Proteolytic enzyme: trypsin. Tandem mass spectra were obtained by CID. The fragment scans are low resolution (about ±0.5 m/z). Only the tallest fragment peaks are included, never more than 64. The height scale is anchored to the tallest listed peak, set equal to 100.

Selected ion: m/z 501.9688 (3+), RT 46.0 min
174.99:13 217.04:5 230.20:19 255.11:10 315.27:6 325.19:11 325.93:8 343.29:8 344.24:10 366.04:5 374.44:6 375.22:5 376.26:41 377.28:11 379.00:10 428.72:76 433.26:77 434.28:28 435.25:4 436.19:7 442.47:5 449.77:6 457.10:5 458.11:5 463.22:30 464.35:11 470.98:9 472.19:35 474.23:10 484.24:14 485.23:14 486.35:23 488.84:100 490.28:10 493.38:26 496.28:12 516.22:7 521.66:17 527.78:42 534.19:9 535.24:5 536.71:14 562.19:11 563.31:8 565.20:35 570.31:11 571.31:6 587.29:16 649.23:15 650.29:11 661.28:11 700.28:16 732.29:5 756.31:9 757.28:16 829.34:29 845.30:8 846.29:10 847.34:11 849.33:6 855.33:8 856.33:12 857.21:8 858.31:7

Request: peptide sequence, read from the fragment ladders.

The 3+ precursor at m/z 501.9688 corresponds to a neutral mass of 1502.885 Da.

y ions read from the C-terminal end; the starting point is water plus a proton (19.018):
y1 376.26: +357.24 = K(+229.16)
y2 433.26: +57.00 = G
y3 562.19: +128.93 = E
y4 649.23: +87.04 = S
From: last y ion; to: whole peptide (MH+); difference: 854.66 = unidentified residues

Here is the b series, read from the N-terminus and starting from a proton (1.007):
b? 570.31: +569.30 = unidentified residues
b? 756.31: +186.00 = W
b? 855.33: +99.02 = V

These steps get as far as [569.30]WVSEGK[TMT6plex], leaving the gaps open.

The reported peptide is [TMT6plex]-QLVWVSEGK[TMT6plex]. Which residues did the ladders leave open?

- [TMT6plex]-QLV: calculated 569.374, observed 569.30
The whole peptide comes to 1502.886 Da, against 1502.885 measured.

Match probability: 99%
Annotated peaks:
y1 376.26
y2 433.26
y3 562.19
y4 649.23
y4(2+) 325.19
b3 570.31
b4 756.31
b4(2+) 379.00
b5 855.33
b5(2+) 428.72
b6(2+) 472.19
b8(2+) 565.20
prec-H2O(3+) 496.28
y1 13C 377.28
y2 13C 434.28